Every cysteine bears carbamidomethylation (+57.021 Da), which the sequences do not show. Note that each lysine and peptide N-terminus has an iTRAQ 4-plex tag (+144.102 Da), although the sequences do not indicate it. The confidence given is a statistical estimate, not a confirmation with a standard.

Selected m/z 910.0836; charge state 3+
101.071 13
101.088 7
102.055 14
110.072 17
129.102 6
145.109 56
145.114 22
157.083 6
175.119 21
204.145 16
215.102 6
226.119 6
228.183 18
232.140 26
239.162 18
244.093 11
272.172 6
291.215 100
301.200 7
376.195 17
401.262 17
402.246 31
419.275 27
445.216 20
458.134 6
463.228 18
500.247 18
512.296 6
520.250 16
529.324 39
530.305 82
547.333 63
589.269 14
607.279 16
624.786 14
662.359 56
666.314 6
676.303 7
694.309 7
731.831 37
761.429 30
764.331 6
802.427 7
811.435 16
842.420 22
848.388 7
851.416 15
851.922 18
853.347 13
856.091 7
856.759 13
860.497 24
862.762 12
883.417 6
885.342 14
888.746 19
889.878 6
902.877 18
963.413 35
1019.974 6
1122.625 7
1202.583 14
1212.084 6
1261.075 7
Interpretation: SSGSGSS[Phospho]M[Oxidation]ADERVDYVVVDQQK
ID confidence: 0.50
Competing matches: SSGSGSSM[Oxidation]ADERVDY[Phospho]VVVDQQK [0.45]
From protein: GRB2-associated-binding protein 1 (Gab1, Q9QYY0); Protein's organism: Mus musculus; Precursor neutral mass: 2727.229 Da
Fragment matches (first sequence):
101.071  Imm-Q
102.055  Imm-E
145.109  intact tag
204.145  a1
215.102  internal VD
232.140  b1
244.093  internal DQ
291.215  y1
376.195  b3
401.262  y2-H2O
402.246  y2-NH3
419.275  y2
445.216  b4-H2O
463.228  b4
500.247  internal DERV
520.250  b5
529.324  y3-H2O
530.305  y3-NH3
547.333  y3
589.269  b6-H2O
607.279  b6
662.359  y4
676.303  b7-H3PO4
761.429  y5
802.427  y12-H2O(2+)
811.435  y12(2+)
860.497  y6
885.342  b15(2+)
888.746  parent-CH4SO(3+)
1122.625  y8

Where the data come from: Species of origin: Mus musculus. Protein cleavage by trypsin. MS instrument: Q Exactive.